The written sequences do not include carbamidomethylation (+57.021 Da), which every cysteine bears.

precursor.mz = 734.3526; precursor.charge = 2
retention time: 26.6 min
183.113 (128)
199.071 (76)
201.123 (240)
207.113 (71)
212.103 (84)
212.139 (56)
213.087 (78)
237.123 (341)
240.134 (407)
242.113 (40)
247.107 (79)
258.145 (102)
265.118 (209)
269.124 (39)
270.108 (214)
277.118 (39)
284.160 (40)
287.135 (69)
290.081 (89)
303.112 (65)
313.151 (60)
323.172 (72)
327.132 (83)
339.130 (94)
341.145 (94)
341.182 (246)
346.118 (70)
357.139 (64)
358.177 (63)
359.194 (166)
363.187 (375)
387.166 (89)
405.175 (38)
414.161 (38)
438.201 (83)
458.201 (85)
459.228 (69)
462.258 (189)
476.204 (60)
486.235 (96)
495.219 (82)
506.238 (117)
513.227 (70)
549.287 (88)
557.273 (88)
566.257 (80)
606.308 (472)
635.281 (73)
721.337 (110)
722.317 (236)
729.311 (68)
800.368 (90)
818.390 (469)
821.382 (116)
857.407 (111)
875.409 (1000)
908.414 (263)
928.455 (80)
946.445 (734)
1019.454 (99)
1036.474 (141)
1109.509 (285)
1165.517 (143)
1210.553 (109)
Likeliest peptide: GTVTYAGPDGSVSEK, probability 99%
Chemical formula: C62H98N16O25; Calculated mass: 1466.6889 Da; Precursor error: +1.2 ppm; Intensity explained: 66%; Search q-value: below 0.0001; Taxon: Leishmania mexicana
Fragment assignments: 183.11 = internal-TV-H2O | 201.12 = internal-TV | 213.09 = internal-PD | 237.12 = internal-TY-CO | 240.13 = b3-H2O | 247.11 = internal-TY-H2O | 258.15 = b3 | 265.12 = internal-TY | 270.11 = internal-GPD | 327.13 = internal-GPDG | 341.15 = internal-AGPD | 341.18 = b4-H2O | 357.14 = internal-PDGS | 359.19 = b4 | 363.19 = y3 | 462.26 = y4 | 549.29 = y5 | 606.31 = y6 | 721.34 = y7 | 818.39 = y8 | 857.41 = y9-H2O | 875.41 = y9 | 946.45 = y10 | 1109.51 = y11 | 1210.55 = y12

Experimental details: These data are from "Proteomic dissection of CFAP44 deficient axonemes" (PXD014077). Derived from Leishmania mexicana MHOM/GT/2001/U1103. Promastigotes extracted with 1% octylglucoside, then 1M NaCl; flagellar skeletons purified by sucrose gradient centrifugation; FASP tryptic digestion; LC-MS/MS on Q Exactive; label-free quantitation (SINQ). Experimental condition: strain: MHOM/GT/2001/U1103 Cas9 T7; material: flagellar skeletons (axonemes) of promastigotes; genotype: parental (Cas9 T7); extract: detergent- and salt-insoluble flagellar skeleton fraction. Proteolysis was carried out with trypsin. The peptide ions were fragmented by HCD; the mass spectrometer was Q Exactive.